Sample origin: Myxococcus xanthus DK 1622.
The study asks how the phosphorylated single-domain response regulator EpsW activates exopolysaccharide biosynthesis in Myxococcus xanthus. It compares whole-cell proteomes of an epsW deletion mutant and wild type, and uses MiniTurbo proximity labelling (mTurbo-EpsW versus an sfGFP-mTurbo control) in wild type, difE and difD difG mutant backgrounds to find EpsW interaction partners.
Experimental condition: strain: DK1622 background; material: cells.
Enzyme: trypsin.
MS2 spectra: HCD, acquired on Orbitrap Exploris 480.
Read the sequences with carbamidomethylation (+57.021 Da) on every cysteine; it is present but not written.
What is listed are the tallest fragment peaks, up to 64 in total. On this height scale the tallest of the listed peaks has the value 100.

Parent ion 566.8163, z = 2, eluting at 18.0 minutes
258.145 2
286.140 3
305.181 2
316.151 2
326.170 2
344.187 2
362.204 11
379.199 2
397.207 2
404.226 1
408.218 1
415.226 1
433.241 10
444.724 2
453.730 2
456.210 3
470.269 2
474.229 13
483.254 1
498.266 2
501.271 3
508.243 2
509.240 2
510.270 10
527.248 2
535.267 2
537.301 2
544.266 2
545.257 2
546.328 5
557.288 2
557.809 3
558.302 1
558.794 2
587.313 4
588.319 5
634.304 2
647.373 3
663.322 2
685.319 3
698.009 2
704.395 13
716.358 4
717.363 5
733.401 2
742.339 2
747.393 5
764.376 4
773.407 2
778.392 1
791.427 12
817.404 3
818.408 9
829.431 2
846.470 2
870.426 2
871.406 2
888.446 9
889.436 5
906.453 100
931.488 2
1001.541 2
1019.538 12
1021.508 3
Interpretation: LLN(+0.98)SGTLAGTGK, probability 99%
Mods: deamidation on N3 | Monoisotopic mass: 1131.6136 Da | Error: +4.0 ppm | Matched intensity: 61% | Backbone bonds with an ion: 9 of 11 | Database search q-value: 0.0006 | From protein: fructose-bisphosphate aldolase (MXAN_3743, Q1D5Z8) | Residues: 45-56 | Protein's organism: Myxococcus xanthus | Neutral mass: 1131.618 Da
Ion assignments: 305.181 y3 | 316.151 int(LN(+0.98)S) | 362.204 y4 | 415.226 y5-H2O | 433.241 y5 | 444.724 y10-H2O^2 | 453.730 y10^2 | 501.271 y11-H2O^2 | 510.270 y11^2 | 546.328 y6 | 557.809 parent-H2O^2 | 558.302 parent-NH3^2 | 647.373 y7 | 704.395 y8 | 791.427 y9 | 888.446 y10-H2O | 906.453 y10 | 1019.538 y11